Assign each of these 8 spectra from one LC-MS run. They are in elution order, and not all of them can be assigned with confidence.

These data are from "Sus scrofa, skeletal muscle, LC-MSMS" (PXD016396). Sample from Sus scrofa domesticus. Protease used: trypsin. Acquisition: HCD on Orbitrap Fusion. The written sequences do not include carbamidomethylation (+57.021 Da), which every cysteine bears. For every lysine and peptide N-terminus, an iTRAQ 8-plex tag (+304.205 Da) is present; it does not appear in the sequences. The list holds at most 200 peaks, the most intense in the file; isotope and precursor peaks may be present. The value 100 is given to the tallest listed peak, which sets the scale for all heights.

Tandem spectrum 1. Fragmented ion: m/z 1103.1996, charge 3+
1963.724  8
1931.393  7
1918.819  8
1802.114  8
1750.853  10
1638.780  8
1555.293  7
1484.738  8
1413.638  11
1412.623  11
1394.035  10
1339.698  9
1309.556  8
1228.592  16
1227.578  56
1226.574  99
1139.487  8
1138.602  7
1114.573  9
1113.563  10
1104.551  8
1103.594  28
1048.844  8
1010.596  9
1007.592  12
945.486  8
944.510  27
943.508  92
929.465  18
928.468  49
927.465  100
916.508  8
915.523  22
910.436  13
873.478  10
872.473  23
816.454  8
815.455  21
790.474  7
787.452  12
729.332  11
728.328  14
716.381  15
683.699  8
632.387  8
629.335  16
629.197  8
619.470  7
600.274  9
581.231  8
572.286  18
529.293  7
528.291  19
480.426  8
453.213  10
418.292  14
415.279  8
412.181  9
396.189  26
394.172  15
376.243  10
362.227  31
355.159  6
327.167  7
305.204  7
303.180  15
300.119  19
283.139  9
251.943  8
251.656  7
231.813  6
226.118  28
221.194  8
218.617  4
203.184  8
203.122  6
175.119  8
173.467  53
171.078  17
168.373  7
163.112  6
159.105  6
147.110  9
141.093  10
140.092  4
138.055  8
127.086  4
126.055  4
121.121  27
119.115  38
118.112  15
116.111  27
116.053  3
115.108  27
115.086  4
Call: GP[Oxidation]P[Oxidation]GAVGAP[Oxidation]GPQGFQGPAGEP[Oxidation]GEP[Oxidation]GQTGPAGAR, 0.35
Ions assigned: 927.465 = y10+ | 1226.574 = y13+ | 943.508 = b8+ | 1227.578 = y13+ iso1 | 928.468 = y10+ iso1 | 119.115 = reporter ion | 362.227 = b1+ | 226.118 = int. PQ | 116.111 = reporter ion | 121.121 = reporter ion | 115.108 = reporter ion | 944.510 = b8+ iso1 | 396.189 = int. P[Oxidation]GPQ | 872.473 = b7+ | 915.523 = a8+ | 815.455 = b6+ | 528.291 = y6+ | 300.119 = int. GEP[Oxidation] | 929.465 = y10+ iso2 | 171.078 = int. P[Oxidation]G | 1228.592 = y13+ iso2 | 629.335 = y7+ | 303.180 = y3+ | 118.112 = reporter ion | 716.381 = b5+ | 910.436 = y10-NH3+ | 1412.623 = y15+ | 1413.638 = y15+ iso1 | 873.478 = b7+ iso1 | 1113.563 = b10+ | 1114.573 = b10+ iso1 | 600.274 = int. P[Oxidation]GPQGF | 283.139 = int. GPQ | 816.454 = b6+ iso1 | 175.119 = y1+ | 529.293 = y6+ iso1 | 327.167 = int. TGPA | 355.159 = int. P[Oxidation]P[Oxidation]GA

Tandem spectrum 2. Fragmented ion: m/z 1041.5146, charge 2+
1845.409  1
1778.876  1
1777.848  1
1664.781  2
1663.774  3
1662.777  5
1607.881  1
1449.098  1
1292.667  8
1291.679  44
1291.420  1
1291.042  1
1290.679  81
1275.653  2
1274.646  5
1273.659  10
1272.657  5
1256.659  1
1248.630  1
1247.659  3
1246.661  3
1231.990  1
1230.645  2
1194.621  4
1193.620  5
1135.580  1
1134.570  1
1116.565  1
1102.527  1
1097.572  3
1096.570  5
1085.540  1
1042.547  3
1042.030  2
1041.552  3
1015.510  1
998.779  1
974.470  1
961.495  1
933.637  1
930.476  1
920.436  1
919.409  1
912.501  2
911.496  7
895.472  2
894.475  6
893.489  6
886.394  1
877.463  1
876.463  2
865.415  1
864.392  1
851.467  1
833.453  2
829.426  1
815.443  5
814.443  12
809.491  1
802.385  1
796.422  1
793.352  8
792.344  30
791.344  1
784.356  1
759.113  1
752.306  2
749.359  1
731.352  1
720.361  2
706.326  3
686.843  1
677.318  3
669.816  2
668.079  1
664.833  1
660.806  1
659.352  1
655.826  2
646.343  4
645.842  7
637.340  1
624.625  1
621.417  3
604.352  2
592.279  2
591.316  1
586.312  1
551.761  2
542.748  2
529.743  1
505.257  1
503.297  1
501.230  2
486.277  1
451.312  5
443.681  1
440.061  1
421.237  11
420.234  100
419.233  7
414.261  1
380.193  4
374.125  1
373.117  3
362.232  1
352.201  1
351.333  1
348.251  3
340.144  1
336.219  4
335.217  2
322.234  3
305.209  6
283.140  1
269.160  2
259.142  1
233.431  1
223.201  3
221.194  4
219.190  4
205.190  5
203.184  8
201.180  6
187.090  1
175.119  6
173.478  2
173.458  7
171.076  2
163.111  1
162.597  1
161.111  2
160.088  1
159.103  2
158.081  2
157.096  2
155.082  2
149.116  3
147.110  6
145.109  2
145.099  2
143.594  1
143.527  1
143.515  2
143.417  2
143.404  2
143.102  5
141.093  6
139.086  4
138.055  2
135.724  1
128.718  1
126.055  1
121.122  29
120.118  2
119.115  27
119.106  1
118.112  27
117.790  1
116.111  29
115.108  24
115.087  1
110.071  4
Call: DPCDPPGQPE[Dehydrated]VTNITR, 0.60; DPCDPPGQPEVT[Dehydrated]NITR, 0.20
Ions assigned under the best match: 420.234 = b1+ | 1290.679 = y12+ | 1291.679 = y12+ iso1 | 792.344 = b4+ | 121.122 = reporter ion | 116.111 = reporter ion | 119.115 = reporter ion | 118.112 = reporter ion | 115.108 = reporter ion | 814.443 = y7+ | 421.237 = b1+ iso1 | 1273.659 = y12-NH3+ | 793.352 = b4+ iso1 | 645.842 = y12++ | 911.496 = y8+ | 894.475 = y8-NH3+ | 893.489 = y8-H2O+ | 175.119 = y1+ | 815.443 = y7+ iso1 | 1193.620 = y11+ | 1662.777 = y15+ | 1096.570 = y10+ | 1272.657 = y12-H2O+ | 1194.621 = y11+ iso1 | 646.343 = y12++ iso1 | 380.193 = int. PPGQ | 1663.774 = y15+ iso1 | 373.117 = int. PCD | 677.318 = b3+ | 1097.572 = y10+ iso1 | 912.501 = y8+ iso1 | 120.118 = reporter ion | 604.352 = y5+ | 895.472 = y8-NH3+ iso1 | 155.082 = int. PG | 1664.781 = y15+ iso2 | 259.142 = y2-NH3+ | 283.140 = int. PGQ | 119.106 = reporter ion | 796.422 = y7-H2O+ | 503.297 = y4+ | 637.340 = y12-NH3++

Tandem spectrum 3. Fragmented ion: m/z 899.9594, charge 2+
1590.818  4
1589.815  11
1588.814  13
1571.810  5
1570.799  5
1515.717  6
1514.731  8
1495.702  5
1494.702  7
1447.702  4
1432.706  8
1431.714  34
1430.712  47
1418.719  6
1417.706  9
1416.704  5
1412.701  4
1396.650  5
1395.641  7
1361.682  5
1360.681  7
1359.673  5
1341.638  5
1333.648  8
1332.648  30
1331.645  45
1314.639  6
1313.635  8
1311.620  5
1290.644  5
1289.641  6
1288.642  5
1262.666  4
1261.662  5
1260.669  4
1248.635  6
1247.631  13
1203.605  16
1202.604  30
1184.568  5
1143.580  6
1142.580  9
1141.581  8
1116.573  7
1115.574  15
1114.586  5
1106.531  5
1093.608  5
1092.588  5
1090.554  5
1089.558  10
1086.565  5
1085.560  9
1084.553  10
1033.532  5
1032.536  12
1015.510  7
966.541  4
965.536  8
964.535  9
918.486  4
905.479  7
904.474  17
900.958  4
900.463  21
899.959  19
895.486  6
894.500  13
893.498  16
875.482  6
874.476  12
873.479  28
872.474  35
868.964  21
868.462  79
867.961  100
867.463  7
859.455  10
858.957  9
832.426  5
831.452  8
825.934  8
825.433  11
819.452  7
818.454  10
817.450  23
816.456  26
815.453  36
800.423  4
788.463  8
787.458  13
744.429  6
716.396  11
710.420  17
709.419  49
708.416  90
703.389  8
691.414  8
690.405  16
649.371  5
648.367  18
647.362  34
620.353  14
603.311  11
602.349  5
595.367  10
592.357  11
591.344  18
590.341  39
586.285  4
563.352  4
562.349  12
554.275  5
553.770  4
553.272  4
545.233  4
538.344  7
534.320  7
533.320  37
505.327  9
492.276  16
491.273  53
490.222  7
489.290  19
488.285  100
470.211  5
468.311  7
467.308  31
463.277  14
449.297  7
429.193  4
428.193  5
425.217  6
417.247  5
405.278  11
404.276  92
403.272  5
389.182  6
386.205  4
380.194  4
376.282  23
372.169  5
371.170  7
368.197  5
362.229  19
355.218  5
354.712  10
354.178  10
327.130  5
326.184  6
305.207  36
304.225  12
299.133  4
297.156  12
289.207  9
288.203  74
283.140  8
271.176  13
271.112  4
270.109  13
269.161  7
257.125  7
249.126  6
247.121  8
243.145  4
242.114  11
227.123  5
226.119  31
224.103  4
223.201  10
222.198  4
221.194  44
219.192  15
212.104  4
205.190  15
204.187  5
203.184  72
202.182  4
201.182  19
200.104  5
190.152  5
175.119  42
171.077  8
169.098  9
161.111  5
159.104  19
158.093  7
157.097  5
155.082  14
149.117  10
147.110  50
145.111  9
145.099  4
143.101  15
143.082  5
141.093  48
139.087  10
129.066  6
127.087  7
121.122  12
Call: VESM[Oxidation]QSTLDAEIR, 0.99
Ions assigned: 867.961 = prec-CH4SO++ | 488.285 = y4+ | 404.276 = b1+ | 868.462 = prec-CH4SO++ iso1 | 288.203 = y2+ | 1331.645 = y12-CH4SO+ | 175.119 = y1+ | 533.320 = b2+ | 1202.604 = y11-CH4SO+ | 1332.648 = y12-CH4SO+ iso1 | 376.282 = a1+ | 868.964 = prec-CH4SO++ iso2 | 900.463 = prec++ iso1 | 489.290 = y4+ iso1 | 899.959 = prec++ | 904.474 = y8+ | 1203.605 = y11-CH4SO+ iso1 | 1115.574 = y10-CH4SO+ | 620.353 = b3+ | 271.176 = y2-NH3+ | 121.122 = reporter ion | 1032.536 = y9+ | 603.311 = y5+ | 592.357 = a3+ | 405.278 = b1+ iso1 | 716.396 = y6+ | 289.207 = y2+ iso1 | 505.327 = a2+ | 831.452 = b5-CH4SO+ | 703.389 = b4-CH4SO+ | 1333.648 = y12-CH4SO+ iso2 | 1116.573 = y10-CH4SO+ iso1 | 1015.510 = y9-NH3+ | 1395.641 = y12+ | 1494.702 = b11-NH3+ | 158.093 = y1-NH3+ | 534.320 = b2+ iso1 | 905.479 = y8+ iso1 | 1033.532 = y9+ iso1 | 1396.650 = y12+ iso1 | 1495.702 = b11-NH3+ iso1 | 417.247 = y3+ | 602.349 = b3-H2O+ | 586.285 = y5-NH3+ | 900.958 = prec++ iso2 | 918.486 = b6-CH4SO+ | 800.423 = y7-NH3+

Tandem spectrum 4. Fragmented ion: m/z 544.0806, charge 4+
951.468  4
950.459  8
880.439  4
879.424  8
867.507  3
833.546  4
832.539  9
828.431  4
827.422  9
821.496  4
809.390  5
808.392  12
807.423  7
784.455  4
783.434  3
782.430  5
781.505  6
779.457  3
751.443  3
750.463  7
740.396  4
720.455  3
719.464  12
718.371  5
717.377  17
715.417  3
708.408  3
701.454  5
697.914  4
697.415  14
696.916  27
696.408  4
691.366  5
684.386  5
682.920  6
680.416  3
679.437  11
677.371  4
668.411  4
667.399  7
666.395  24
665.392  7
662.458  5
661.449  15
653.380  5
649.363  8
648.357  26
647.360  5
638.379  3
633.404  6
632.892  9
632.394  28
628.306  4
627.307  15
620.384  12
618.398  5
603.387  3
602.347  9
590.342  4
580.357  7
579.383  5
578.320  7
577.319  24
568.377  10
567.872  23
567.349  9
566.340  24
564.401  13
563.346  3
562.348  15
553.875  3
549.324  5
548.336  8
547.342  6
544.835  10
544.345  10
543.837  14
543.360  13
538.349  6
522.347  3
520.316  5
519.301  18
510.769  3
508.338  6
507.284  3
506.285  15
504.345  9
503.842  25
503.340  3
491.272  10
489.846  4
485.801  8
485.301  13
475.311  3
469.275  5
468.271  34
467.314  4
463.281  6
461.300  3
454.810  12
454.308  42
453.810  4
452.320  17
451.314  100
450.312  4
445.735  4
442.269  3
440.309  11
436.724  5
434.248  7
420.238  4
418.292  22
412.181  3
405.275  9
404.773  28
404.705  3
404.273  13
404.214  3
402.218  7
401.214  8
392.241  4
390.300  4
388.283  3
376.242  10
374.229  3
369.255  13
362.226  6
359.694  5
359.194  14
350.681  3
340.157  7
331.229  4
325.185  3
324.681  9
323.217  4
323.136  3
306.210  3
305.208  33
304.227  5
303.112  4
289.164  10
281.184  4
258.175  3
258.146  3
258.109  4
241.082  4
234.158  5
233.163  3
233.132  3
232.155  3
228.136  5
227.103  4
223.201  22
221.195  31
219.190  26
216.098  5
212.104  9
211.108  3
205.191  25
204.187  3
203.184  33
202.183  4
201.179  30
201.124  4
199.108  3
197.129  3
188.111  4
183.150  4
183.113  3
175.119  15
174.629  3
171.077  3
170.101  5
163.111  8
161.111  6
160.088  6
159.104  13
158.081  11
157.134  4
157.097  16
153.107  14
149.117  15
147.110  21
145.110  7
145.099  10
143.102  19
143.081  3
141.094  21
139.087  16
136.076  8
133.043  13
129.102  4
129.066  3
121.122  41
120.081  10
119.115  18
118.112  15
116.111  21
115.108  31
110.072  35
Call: KAVVQEEISQK via the M+2 peak, 0.80; KAVVQEEISQ[Deamidated]K via the M+1 peak, 0.20
Ions assigned under the best match: 451.314 = y1+ | 454.308 = b3++ | 121.122 = reporter ion | 305.208 = whole tag | 115.108 = reporter ion | 404.773 = b2++ | 632.394 = b6++ | 696.916 = b7++ | 503.842 = b4++ | 666.395 = y3+ | 567.872 = b5++ | 116.111 = reporter ion | 519.301 = y6++ | 119.115 = reporter ion | 452.320 = y1+ iso1 | 562.348 = y2-NH3+ | 118.112 = reporter ion | 697.415 = b7++ iso1 | 369.255 = b1++ | 454.810 = b3++ iso1 | 568.377 = b5++ iso1 | 504.345 = b4++ iso1 | 405.275 = b2++ iso1 | 632.892 = b6++ iso1 | 667.399 = y3+ iso1 | 579.383 = y2+ | 697.914 = b7++ iso2 | 510.769 = y6-NH3++ | 306.210 = whole tag iso1

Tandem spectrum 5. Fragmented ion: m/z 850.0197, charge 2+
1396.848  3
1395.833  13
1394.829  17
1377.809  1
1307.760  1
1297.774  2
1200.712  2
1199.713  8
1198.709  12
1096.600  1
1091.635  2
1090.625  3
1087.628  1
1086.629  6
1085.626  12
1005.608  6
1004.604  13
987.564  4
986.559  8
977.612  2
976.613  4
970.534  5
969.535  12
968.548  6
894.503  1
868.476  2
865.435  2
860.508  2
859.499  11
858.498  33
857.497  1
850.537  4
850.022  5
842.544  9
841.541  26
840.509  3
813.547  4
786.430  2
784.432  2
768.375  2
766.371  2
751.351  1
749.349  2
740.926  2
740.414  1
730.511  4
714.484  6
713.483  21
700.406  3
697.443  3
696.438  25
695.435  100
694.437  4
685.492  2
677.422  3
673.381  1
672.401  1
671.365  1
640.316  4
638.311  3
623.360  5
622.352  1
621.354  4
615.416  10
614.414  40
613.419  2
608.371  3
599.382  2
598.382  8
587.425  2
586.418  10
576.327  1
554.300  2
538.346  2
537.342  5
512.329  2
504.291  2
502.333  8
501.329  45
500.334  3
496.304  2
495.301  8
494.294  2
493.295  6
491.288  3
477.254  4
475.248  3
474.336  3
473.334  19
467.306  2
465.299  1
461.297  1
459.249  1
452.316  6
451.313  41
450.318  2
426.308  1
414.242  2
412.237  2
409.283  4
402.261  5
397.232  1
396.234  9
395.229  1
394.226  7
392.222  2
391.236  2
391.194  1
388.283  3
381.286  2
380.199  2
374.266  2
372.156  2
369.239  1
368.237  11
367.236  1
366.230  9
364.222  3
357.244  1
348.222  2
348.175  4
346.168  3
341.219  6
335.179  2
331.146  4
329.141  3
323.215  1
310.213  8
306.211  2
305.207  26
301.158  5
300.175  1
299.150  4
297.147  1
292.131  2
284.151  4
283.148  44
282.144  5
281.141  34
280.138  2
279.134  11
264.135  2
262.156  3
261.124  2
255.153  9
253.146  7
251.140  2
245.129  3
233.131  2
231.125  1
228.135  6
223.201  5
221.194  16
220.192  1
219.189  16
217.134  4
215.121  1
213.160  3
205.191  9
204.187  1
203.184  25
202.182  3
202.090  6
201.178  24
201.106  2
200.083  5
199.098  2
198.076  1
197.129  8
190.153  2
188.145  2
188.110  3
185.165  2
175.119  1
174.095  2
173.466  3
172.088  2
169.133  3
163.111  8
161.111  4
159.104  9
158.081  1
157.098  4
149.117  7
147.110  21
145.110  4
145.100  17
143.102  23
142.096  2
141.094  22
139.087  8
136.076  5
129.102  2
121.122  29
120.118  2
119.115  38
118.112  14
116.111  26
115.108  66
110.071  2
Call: PVIVQYPFK, 0.99
Ions assigned: 695.435 = y3+ | 115.108 = reporter ion | 501.329 = b2+ | 451.313 = y1+ | 614.414 = b3+ | 119.115 = reporter ion | 858.498 = y4+ | 121.122 = reporter ion | 116.111 = reporter ion | 841.541 = b5+ | 696.438 = y3+ iso1 | 713.483 = b4+ | 473.334 = a2+ | 118.112 = reporter ion | 1004.604 = b6+ | 1198.709 = y7+ | 1085.626 = y6+ | 969.535 = y5-NH3+ | 859.499 = y4+ iso1 | 586.418 = a3+ | 615.416 = b3+ iso1 | 842.544 = b5+ iso1 | 1199.713 = y7+ iso1 | 986.559 = y5+ | 598.382 = y2+ | 502.333 = b2+ iso1 | 1086.629 = y6+ iso1 | 714.484 = b4+ iso1 | 228.135 = int. VQ | 341.219 = int. IVQ | 452.316 = y1+ iso1 | 1005.608 = b6+ iso1 | 402.261 = b1+ | 136.076 = imm. Y | 970.534 = y5-NH3+ iso1 | 850.022 = prec++ | 976.613 = a6+ | 987.564 = y5+ iso1 | 217.134 = int. PF-CO | 813.547 = a5+ | 474.336 = a2+ iso1 | 677.422 = y3-H2O+ | 245.129 = int. PF | 697.443 = y3+ iso2 | 213.160 = int. VI | 977.612 = a6+ iso1 | 685.492 = a4+ | 374.266 = a1+ | 587.425 = a3+ iso1 | 261.124 = int. YP | 860.508 = y4+ iso2 | 185.165 = int. VI-CO | 599.382 = y2+ iso1 | 120.118 = reporter ion | 1297.774 = y8+ | 1200.712 = y7+ iso2 | 1087.628 = y6+ iso2 | 391.194 = int. VQY

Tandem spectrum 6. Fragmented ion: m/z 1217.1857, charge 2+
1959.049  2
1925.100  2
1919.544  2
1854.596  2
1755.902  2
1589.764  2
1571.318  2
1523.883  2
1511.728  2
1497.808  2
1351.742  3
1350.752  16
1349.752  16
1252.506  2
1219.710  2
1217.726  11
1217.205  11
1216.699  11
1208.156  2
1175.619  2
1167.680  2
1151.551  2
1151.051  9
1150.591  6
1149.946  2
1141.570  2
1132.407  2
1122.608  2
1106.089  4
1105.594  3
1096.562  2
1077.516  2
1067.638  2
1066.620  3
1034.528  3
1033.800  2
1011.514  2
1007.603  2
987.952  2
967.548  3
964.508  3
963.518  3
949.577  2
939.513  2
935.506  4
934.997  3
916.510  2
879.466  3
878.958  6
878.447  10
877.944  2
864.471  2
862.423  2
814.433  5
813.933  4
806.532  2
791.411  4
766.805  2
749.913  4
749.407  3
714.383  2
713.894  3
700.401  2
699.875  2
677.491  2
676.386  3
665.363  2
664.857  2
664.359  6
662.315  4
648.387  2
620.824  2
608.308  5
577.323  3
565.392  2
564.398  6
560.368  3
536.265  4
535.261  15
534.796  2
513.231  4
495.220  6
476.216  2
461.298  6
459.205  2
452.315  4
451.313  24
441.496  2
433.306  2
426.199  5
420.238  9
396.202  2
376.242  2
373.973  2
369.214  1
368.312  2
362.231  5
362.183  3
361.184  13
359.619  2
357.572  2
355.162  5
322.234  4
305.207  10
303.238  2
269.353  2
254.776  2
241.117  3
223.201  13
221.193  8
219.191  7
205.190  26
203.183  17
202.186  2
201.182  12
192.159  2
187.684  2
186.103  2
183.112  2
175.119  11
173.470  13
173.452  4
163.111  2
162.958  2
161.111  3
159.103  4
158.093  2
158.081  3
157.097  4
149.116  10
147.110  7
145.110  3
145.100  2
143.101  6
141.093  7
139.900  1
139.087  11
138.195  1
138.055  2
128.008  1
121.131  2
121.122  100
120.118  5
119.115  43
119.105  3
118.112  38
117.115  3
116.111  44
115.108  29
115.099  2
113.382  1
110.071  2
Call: DDKVTCVAEELLK via the M+1 peak, 0.99
Ions assigned: 121.122 = reporter ion | 116.111 = reporter ion | 119.115 = reporter ion | 118.112 = reporter ion | 115.108 = reporter ion | 451.313 = y1+ | 1349.752 = y9-NH3+ | 1350.752 = y9-NH3+ iso1 | 535.261 = b2+ | 878.447 = b10++ | 420.238 = b1+ | 564.398 = y2+ | 664.359 = b6++ | 120.118 = reporter ion | 814.433 = b9++ iso1 | 749.913 = b8++ iso1 | 536.265 = b2+ iso1 | 452.315 = y1+ iso1 | 813.933 = b9++ | 935.506 = b11++ iso1 | 934.997 = b11++ | 967.548 = b3+ | 1066.620 = b4+ | 713.894 = b7++ | 749.407 = b8++ | 117.115 = reporter ion | 119.105 = reporter ion | 949.577 = y11++ | 677.491 = y3+ | 806.532 = y4+ | 1497.808 = b8+ | 665.363 = b6++ iso2 | 433.306 = y1-H2O+ | 664.857 = b6++ iso1 | 1167.680 = b5+ | 1755.902 = b10+ | 1208.156 = prec-NH3++

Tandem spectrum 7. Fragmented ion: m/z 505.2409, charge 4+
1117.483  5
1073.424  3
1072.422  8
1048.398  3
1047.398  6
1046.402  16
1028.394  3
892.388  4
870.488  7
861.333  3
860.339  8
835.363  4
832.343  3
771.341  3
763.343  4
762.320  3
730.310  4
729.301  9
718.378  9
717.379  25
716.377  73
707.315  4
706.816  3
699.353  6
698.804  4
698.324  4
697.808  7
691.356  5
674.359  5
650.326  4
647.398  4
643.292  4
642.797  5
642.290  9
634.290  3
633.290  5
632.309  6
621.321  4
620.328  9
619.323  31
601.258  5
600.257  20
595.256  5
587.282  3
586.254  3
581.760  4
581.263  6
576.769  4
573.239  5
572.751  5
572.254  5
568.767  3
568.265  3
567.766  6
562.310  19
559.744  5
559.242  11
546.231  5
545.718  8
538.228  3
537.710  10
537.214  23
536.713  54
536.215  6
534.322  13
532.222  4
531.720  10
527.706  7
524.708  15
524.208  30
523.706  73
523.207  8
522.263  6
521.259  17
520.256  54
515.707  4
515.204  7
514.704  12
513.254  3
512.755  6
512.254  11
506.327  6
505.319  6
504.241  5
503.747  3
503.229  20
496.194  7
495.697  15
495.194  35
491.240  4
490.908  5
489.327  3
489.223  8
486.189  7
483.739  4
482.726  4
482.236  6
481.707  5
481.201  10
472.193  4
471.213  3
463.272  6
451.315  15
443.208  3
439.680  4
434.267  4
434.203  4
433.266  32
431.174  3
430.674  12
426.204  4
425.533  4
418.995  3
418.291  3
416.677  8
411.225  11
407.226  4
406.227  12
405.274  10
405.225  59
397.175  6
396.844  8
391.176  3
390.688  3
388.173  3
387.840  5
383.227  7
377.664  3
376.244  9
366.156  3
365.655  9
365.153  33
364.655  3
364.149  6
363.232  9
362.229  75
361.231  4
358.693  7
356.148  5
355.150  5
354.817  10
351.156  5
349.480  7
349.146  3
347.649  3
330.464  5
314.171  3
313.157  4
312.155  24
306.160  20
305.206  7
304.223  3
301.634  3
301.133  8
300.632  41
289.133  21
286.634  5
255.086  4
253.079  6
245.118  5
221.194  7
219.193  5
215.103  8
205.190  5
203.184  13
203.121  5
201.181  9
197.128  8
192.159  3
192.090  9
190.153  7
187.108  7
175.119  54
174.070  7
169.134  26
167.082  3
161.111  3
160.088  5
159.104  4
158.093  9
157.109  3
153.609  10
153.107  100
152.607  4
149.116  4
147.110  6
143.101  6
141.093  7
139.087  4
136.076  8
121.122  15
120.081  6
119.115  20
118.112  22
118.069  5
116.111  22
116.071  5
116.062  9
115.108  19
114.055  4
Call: GAEEMETVIPVDVMR, carrying a calcium ion in place of two protons (+37.947 Da) at an undetermined site, 0.90
Ions assigned: 362.229 = b1+ | 716.377 = y6+ | 405.225 = y3+ | 175.119 = y1+ | 520.256 = y4+ | 433.266 = b2+ | 619.323 = y5+ | 717.379 = y6+ iso1 | 312.155 = int. PVD | 116.111 = reporter ion | 118.112 = reporter ion | 289.133 = y2-NH3+ | 119.115 = reporter ion | 600.257 = b3+ | 306.160 = y2+ | 503.229 = y4-NH3+ | 115.108 = reporter ion | 521.259 = y4+ iso1 | 121.122 = reporter ion | 406.227 = y3+ iso1 | 411.225 = int. PVDV | 405.274 = a2+ | 620.328 = y5+ iso1 | 158.093 = y1-NH3+ | 729.301 = b4+ | 363.232 = b1+ iso1 | 718.378 = y6+ iso2 | 1072.422 = b7-H2O+ | 860.339 = b5+ | 358.693 = y6++ | 397.175 = y13++++ | 522.263 = y4+ iso2 | 699.353 = y6-NH3+ | 203.121 = y3++ | 601.258 = b3+ iso1 | 407.226 = y3+ iso2 | 434.267 = b2+ iso1 | 730.310 = b4+ iso1 | 313.157 = int. PVD iso1 | 1073.424 = b7-H2O+ iso1 | 314.171 = int. VDV | 157.109 = y1-H2O+

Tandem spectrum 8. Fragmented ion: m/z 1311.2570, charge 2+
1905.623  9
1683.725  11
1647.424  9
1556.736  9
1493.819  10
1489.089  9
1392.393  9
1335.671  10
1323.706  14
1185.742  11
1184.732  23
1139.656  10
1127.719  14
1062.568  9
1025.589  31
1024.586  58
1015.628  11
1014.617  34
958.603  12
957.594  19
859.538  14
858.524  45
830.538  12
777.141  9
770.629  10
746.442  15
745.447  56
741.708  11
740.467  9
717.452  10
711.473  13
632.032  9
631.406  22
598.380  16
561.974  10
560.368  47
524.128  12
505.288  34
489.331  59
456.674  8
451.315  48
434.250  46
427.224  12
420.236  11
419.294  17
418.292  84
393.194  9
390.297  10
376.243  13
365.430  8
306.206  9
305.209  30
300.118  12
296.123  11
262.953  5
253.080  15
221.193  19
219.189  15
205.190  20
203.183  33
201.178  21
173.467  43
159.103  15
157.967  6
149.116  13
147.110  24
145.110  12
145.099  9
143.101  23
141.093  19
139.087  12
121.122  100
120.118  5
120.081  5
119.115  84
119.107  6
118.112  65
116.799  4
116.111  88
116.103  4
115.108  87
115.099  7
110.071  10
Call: IAAANLVGIGLPSDPSELFK via the M+1 peak, 0.99
Ions assigned: 121.122 = reporter ion | 116.111 = reporter ion | 115.108 = reporter ion | 119.115 = reporter ion | 418.292 = b1+ | 118.112 = reporter ion | 489.331 = b2+ | 1024.586 = y6+ | 745.447 = b5+ | 451.315 = y1+ | 560.368 = b3+ | 858.524 = b6+ | 1014.617 = b8+ | 1025.589 = y6+ iso1 | 305.209 = whole tag | 1184.732 = b10+ | 631.406 = b4+ | 957.594 = b7+ | 419.294 = b1+ iso1 | 598.380 = y2+ | 1323.706 = y9+ | 1127.719 = b9+ | 711.473 = y3+ | 958.603 = b7+ iso1 | 300.118 = int. PSD | 830.538 = a6+ | 1185.742 = b10+ iso1 | 1015.628 = b8+ iso1 | 1493.819 = y11+ | 717.452 = a5+ | 390.297 = a1+ | 119.107 = reporter ion | 120.118 = reporter ion | 116.103 = reporter ion